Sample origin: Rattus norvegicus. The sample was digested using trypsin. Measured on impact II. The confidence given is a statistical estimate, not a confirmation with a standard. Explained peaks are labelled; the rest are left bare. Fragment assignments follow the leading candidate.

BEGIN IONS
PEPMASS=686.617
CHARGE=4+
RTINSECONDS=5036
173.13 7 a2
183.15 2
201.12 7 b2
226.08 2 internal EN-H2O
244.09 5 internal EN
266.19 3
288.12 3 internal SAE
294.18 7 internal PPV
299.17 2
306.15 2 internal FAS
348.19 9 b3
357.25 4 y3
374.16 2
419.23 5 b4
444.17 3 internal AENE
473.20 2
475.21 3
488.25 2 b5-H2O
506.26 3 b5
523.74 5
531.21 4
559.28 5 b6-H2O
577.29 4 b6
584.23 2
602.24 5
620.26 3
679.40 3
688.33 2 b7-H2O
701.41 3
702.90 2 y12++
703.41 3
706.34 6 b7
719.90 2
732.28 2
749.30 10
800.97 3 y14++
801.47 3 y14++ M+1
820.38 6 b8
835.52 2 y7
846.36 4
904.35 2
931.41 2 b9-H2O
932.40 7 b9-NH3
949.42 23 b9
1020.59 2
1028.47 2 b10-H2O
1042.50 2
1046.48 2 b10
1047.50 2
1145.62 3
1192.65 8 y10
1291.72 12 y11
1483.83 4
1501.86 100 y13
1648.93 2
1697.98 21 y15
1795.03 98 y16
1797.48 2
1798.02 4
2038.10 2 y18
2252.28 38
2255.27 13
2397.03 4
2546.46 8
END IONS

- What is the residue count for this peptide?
  It has 25 residues.

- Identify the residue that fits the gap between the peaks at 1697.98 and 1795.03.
  The gap equals 97.05 and corresponds to proline (P), which has a residue mass of 97.05.

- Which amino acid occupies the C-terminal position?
  That is lysine (K).

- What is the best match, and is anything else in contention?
  SLFASAENEPPVPLVGNWRPPQPIK (confidence 0.99)